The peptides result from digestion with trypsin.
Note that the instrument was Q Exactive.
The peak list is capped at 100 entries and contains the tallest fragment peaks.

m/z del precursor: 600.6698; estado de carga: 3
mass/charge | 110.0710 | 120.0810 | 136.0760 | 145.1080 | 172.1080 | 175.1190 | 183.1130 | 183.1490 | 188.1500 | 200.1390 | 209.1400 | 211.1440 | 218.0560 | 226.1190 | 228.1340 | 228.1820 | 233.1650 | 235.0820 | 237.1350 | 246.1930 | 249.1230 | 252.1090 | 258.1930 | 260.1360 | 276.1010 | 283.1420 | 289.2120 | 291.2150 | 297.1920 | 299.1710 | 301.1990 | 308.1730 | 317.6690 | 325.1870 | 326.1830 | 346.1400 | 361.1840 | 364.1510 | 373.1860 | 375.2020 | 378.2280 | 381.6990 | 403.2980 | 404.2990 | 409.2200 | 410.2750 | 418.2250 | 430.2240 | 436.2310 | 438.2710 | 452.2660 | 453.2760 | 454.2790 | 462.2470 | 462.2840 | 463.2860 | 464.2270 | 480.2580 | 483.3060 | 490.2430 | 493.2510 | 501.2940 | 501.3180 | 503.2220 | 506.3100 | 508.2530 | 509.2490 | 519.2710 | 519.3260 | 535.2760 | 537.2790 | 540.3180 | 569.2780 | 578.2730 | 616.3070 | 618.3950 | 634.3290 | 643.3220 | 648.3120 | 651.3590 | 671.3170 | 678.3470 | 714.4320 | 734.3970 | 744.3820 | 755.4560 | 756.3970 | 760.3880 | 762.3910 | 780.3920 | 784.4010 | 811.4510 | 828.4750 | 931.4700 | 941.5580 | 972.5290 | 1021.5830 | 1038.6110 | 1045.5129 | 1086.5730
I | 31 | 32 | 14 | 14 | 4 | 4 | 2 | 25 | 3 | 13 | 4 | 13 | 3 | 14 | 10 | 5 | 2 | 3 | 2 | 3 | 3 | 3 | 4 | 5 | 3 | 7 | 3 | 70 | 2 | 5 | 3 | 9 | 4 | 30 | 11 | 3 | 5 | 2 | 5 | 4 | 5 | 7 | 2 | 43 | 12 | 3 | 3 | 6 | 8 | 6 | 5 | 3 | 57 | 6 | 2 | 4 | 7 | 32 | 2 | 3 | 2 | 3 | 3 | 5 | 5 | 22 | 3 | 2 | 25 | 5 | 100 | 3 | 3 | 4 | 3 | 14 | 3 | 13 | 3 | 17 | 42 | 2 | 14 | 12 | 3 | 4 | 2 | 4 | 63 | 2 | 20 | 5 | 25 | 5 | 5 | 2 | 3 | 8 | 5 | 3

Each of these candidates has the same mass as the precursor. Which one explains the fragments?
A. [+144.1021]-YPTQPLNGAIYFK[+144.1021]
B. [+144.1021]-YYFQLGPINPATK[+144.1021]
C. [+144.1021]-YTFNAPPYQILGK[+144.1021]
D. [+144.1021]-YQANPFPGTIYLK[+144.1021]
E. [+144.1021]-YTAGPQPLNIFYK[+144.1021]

[+144.1021]-YTAGPQPLNIFYK[+144.1021], listed as E. The b and y ions that match come to 5 for A, 3 for B, 3 for C, 4 for D and 14 for E.

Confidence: 0.99
Marked peaks: 537.2790 b4, 291.2150 y1, 762.3910 b6, 454.2790 y2, 480.2580 b3, 120.0810 F immonium, 325.1870 PLN internal, 828.4750 y5, 183.1490 PL-28 internal, 145.1080 cleaved tag, 226.1190 PQ internal, 136.0760 Y immonium, 714.4320 y4, 200.1390 LN-28 internal, 211.1440 PL internal, 409.2200 b2, 734.3970 a6, 228.1340 LN internal, 308.1730 b1, 1038.6110 y7, 283.1420 GPQ internal, 462.2470 b3-18, 438.2710 PLNI internal, 452.2660 a3, 811.4510 y5-17, 941.5580 y6, 375.2020 NIF internal, 1021.5830 y7-17, 744.3820 b6-18, 1086.5730 b9, 634.3290 b5, 972.5290 b8, 519.2710 b4-18